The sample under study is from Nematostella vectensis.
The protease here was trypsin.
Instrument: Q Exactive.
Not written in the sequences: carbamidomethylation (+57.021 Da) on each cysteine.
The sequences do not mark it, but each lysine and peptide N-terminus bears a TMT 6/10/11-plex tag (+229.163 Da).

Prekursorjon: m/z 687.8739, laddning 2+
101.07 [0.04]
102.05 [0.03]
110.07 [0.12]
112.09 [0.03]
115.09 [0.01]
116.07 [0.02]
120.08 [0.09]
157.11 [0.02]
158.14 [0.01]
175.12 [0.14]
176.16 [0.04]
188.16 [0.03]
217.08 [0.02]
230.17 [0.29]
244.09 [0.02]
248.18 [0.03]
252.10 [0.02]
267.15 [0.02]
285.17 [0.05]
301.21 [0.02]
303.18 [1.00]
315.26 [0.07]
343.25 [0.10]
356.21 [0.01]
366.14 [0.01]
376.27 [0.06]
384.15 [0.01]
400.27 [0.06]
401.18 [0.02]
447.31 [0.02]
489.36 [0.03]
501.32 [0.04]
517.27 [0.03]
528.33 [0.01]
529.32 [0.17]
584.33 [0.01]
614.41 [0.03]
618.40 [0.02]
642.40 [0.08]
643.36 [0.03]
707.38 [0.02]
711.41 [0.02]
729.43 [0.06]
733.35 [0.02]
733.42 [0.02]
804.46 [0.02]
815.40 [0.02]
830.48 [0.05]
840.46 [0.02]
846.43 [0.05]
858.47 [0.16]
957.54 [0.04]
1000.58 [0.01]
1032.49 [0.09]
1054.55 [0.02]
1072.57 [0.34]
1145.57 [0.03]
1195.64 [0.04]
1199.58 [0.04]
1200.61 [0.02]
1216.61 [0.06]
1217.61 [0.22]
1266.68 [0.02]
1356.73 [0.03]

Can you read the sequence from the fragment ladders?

Since the precursor at m/z 687.8739 has charge 2+, its neutral mass is 1373.733 Da.

y ions in order from the C-terminus, measured from water plus a proton (19.018):
y1 175.12: +156.10 = R
y2 303.18: +128.06 = Q
y4 517.27: +214.09 = a mass that would fit D + V
y6 733.35: +216.08 = a mass that would fit D + T, or E + S
y7 846.43: +113.08 = L/I
y ion 1032.49: +186.06 = a mass that would fit W, or A + D, or E + G
MH+ - last y ion: 342.25 = L/I with the terminal +229.16

Take a proton (1.007) as the start and read the b series from the N-terminus:
b1 343.25: +342.24 = L/I with the terminal +229.16
b2 400.27: +57.02 = G
b3 529.32: +129.05 = E
b4 642.40: +113.08 = L/I
b5 729.43: +87.03 = S
b6 858.47: +129.04 = E
b7 957.54: +99.07 = V
b8 1072.57: +115.03 = D
From the end of the b ladder to the whole peptide (MH+, less water): 284.16 = a mass that would fit Q + R

Spectrum assigned to LGEISEVDQR (calc. 1373.735 Da). The masses do not tell L from I, so that choice is not read from the ladders.

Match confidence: 0.99
Interpreted peaks:
y1 175.12
y2 303.18
y4 517.27
y6 733.35
y7 846.43
y9 1032.49
b1 343.25
b2 400.27
b3 529.32
b4 642.40
b5 729.43
b6 858.47
b7 957.54
b8 1072.57
y1-H2O 157.11
y2-H2O 285.17
y3-NH3 401.18
b5-H2O 711.41
b6-H2O 840.46
b8-H2O 1054.55
a1 315.26
a3 501.32
a4 614.41
a6 830.48
int. SE 217.08
int. DQ 244.09
immonium Q 101.07
immonium E 102.05
immonium R-NH3 112.09
tag ion 230.17